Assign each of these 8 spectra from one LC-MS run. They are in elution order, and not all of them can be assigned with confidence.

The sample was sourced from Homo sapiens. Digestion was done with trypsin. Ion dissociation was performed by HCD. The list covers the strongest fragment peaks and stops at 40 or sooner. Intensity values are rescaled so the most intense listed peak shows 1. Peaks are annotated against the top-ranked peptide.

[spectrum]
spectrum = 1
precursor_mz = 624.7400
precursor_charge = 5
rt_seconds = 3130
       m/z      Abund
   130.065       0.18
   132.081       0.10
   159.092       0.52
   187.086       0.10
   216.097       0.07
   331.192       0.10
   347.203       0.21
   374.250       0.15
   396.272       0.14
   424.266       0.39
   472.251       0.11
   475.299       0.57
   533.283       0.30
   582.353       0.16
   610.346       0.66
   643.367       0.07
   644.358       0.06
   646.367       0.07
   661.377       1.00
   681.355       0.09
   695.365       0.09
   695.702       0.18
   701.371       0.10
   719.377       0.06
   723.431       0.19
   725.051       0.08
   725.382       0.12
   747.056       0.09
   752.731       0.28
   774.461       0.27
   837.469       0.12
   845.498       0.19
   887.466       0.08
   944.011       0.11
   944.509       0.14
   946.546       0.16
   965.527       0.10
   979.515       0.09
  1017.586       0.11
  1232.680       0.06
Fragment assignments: 159.092 [imm W], 216.097 [int SQ], 331.192 [y5^2+], 374.250 [y3], 396.272 [a4], 424.266 [b4], 472.251 [int TAIW], 475.299 [y4], 582.353 [a5], 610.346 [b5], 643.367 [y5-H2O], 661.377 [y5], 701.371 [b18^3+], 723.431 [b6], 725.051 [b19^3+], 725.382 [b19^3+ iso1], 774.461 [y6], 837.469 [b7], 845.498 [y7], 887.466 [b15^2+], 944.011 [b16^2+], 944.509 [b16^2+ iso1], 946.546 [y8], 965.527 [b9], 1017.586 [y9], 1232.680 [y11]
Best match: RPAVWLNAGIHSREWISQATAIWTARK isolated at M+1
How sure: 0.85
Next best: RPAVWLNAGIHSREWISQ[Deamidated]ATAIWTARK, probability 0.05
The 1 Da shift has two readings: isotope or deamidation.
Cleavages seen: 14 of 26 | Observed mass: 3118.664 Da (M+1 peak) | Order not shown by the fragments: R1-V4, A8-G9, I10-W15, S17-Q18, A25-K27

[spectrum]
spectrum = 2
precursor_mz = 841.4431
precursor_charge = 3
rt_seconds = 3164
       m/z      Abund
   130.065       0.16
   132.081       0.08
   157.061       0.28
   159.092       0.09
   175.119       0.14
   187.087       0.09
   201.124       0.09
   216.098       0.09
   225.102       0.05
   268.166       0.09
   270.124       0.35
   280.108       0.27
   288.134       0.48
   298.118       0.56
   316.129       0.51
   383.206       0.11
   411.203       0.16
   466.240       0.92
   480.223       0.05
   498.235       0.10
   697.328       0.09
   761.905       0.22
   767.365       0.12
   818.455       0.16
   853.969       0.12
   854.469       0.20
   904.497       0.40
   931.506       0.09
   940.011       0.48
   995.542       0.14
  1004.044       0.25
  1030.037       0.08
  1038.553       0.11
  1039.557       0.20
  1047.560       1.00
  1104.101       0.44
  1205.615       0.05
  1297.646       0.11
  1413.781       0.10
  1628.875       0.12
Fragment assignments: 159.092 [imm W], 175.119 [y1], 201.124 [int IS], 216.098 [int SQ], 288.134 [a2], 298.118 [b2-H2O], 316.129 [b2], 411.203 [b3-H2O], 466.240 [y3], 498.235 [b4-H2O], 697.328 [b6-H2O], 761.905 [y12^2+], 767.365 [y6], 818.455 [y13^2+], 853.969 [y14^2+], 854.469 [y14^2+ iso1], 904.497 [y15^2+], 931.506 [y16-NH3^2+], 940.011 [y16^2+], 995.542 [y17-NH3^2+], 1004.044 [y17^2+], 1038.553 [y18-H2O^2+], 1047.560 [y18^2+], 1104.101 [y19^2+]
Best match: EWISQATAIWTARKIVSDYQR
How sure: 0.99
Mass error: -0.1 ppm | Cleavages seen: 11 of 20 | Observed mass: 2521.307 Da | Order not shown by the fragments: E1-W2, W10-I15, V16-D18, Y19-Q20

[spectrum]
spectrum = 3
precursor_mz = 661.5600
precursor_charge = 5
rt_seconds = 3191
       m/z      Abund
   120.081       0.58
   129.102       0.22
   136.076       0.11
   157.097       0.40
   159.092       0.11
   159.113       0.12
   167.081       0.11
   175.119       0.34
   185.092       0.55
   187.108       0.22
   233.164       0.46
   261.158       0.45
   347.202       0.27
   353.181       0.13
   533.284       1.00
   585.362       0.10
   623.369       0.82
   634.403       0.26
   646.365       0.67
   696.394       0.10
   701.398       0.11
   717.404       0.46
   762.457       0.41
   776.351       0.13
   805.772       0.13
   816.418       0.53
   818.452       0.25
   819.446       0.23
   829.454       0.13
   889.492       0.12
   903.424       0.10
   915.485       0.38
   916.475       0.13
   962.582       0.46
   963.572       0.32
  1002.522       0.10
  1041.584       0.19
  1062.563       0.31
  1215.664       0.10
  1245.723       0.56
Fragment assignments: 129.102 [a2], 157.097 [b2], 159.092 [imm W], 175.119 [y1], 347.202 [y3], 533.284 [y4], 646.365 [y5], 717.404 [y6], 818.452 [y7], 889.492 [y8]
Best match: GVRRPAVWLNAGIHSREWISQATAIWTAR isolated at M+1
How sure: 0.65
Next best: GVRRPAVWLN[Deamidated]AGIHSREWISQATAIWTAR, probability 0.20
Observed mass: 3302.764 Da (M+1 peak)

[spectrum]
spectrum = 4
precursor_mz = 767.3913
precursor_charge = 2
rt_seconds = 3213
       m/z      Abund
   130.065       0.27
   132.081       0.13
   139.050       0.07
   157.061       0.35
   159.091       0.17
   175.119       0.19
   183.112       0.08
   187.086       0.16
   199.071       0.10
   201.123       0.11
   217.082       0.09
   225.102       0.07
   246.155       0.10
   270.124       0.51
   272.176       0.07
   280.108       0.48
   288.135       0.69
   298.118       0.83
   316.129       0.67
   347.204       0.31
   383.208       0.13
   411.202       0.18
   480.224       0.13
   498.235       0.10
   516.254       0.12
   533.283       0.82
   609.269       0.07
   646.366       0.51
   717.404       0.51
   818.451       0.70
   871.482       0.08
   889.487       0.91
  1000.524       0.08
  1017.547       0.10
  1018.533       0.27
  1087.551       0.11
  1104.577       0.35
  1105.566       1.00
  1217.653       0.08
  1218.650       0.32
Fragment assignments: 159.091 [imm W], 175.119 [y1], 183.112 [int IS-H2O], 199.071 [int SQ[Deamidated]-H2O], 201.123 [int IS], 217.082 [int SQ[Deamidated]], 246.155 [y2], 288.135 [a2], 298.118 [b2-H2O], 316.129 [b2], 347.204 [y3], 411.202 [b3-H2O], 498.235 [b4-H2O], 533.283 [y4], 646.366 [y5], 717.404 [y6], 818.451 [y7], 871.482 [y8-H2O], 889.487 [y8], 1000.524 [y9-H2O], 1018.533 [y9], 1087.551 [y10-H2O], 1105.566 [y10], 1218.650 [y11]
Best match: EWISQ[Deamidated]ATAIWTAR
How sure: 0.98
Mass error: +3.7 ppm | Cleavages seen: 11 of 12 | Observed mass: 1532.768 Da | Order not shown by the fragments: E1-W2

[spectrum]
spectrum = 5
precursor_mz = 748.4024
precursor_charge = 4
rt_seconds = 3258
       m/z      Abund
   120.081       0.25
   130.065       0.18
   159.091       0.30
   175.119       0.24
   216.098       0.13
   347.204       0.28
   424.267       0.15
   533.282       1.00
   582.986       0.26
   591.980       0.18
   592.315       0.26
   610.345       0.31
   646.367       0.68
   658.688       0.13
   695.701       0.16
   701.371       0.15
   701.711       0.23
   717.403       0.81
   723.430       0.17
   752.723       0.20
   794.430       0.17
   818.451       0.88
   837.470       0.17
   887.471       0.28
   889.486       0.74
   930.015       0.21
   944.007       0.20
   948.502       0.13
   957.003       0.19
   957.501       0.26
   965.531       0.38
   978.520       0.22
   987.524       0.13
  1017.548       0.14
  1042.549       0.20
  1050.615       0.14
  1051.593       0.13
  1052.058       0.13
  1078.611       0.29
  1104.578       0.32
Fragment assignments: 159.091 [imm W], 175.119 [y1], 216.098 [int SQ], 347.204 [y3], 424.267 [b4], 533.282 [y4], 591.980 [b15^3+], 592.315 [b15^3+ iso1], 610.345 [b5], 646.367 [y5], 658.688 [b17^3+], 701.371 [b18^3+], 701.711 [b18^3+ iso1], 717.403 [y6], 723.430 [b6], 794.430 [b14^2+], 818.451 [y7], 837.470 [b7], 887.471 [b15^2+], 889.486 [y8], 944.007 [b16^2+], 948.502 [b9-NH3], 965.531 [b9], 978.520 [b17-H2O^2+], 987.524 [b17^2+], 1017.548 [y9], 1042.549 [b18-H2O^2+], 1050.615 [a10], 1078.611 [b10], 1104.578 [y10]
Best match: RPAVWLNAGIHSREWISQATAIWTAR
How sure: 0.99
Mass error: +0.6 ppm | Cleavages seen: 17 of 25 | Observed mass: 2989.580 Da | Order not shown by the fragments: R1-V4, A8-G9, H11-E14, T24-A25

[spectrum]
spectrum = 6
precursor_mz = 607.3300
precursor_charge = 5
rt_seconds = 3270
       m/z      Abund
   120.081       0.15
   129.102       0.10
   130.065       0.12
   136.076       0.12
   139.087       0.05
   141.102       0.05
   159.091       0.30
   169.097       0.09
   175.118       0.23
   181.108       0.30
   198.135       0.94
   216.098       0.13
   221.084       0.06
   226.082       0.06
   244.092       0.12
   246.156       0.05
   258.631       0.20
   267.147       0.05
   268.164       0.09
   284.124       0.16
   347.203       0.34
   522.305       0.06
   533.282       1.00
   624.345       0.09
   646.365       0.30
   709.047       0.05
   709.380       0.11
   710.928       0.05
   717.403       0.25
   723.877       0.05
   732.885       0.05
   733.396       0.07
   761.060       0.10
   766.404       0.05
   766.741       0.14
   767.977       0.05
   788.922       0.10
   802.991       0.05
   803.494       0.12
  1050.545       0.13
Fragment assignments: 141.102 [int PA-CO], 159.091 [imm W], 169.097 [int PA], 175.118 [y1], 216.098 [int SQ], 246.156 [y2], 258.631 [y4-NH3^2+], 267.147 [y4^2+], 268.164 [int PAV], 347.203 [y3], 533.282 [y4], 646.365 [y5], 717.403 [y6]
Best match: [Acetyl]-RPAVWLNAGIHSREWISQATAIWTAR
How sure: 0.60
Observed mass: 3031.614 Da

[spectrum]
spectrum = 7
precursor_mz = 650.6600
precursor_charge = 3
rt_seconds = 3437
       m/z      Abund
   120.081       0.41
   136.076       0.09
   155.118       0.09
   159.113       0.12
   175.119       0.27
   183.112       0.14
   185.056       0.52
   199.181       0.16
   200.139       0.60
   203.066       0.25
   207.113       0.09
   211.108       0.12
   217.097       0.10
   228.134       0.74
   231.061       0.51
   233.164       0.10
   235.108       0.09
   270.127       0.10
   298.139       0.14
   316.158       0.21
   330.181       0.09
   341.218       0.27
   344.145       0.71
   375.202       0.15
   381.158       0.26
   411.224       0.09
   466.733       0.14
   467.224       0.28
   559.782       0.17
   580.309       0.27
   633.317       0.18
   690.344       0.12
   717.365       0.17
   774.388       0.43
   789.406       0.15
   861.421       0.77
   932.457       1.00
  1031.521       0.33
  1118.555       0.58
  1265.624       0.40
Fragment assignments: 120.081 [imm F], 136.076 [imm Y], 175.119 [y1], 203.066 [a2], 207.113 [int FS-CO], 217.097 [int FS-H2O], 231.061 [b2], 235.108 [int FS], 344.145 [b3], 466.733 [y8^2+], 467.224 [y3], 559.782 [y10^2+], 580.309 [y4], 633.317 [y11^2+], 717.365 [y5], 774.388 [y6], 861.421 [y7], 932.457 [y8], 1031.521 [y9], 1118.555 [y10], 1265.624 [y11]
Best match: DDIIN[Deamidated]IFSVASGHLYER
How sure: 0.80
Next best: DDIINIFSVASGHLYER isolated at M+1, probability 0.20
The 1 Da shift has two readings: isotope or deamidation.
Observed mass: 1948.958 Da

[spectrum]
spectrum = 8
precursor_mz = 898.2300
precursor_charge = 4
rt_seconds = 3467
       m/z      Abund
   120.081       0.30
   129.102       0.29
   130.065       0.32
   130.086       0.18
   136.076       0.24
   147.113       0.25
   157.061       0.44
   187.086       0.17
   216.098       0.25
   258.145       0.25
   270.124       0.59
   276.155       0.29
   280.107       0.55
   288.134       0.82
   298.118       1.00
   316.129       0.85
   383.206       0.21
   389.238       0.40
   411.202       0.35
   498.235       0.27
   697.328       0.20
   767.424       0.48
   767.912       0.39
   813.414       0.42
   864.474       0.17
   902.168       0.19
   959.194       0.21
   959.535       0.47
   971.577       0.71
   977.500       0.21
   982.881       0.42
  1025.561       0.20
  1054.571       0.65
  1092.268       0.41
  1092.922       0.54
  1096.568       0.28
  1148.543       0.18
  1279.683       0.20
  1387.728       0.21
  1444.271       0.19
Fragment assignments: 129.102 [y1-H2O], 130.086 [y1-NH3], 136.076 [imm Y], 147.113 [y1], 216.098 [int SQ], 258.145 [y2-H2O], 276.155 [y2], 288.134 [a2], 298.118 [b2-H2O], 316.129 [b2], 389.238 [y3], 411.202 [b3-H2O], 498.235 [b4-H2O], 697.328 [b6-H2O], 767.424 [y13^2+], 959.194 [y25^3+], 959.535 [y25^3+ iso1], 971.577 [y9], 982.881 [y26^3+], 1025.561 [y27^3+], 1054.571 [y28^3+], 1092.268 [y29^3+]
Best match: EWISQATAIWTARKIVSDYQRDPAITSILEK
How sure: 0.90
Mass error: -0.9 ppm | Cleavages seen: 10 of 30 | Observed mass: 3588.891 Da | Order not shown by the fragments: E1-W2, T7-D18, Y19-D22, P23-I28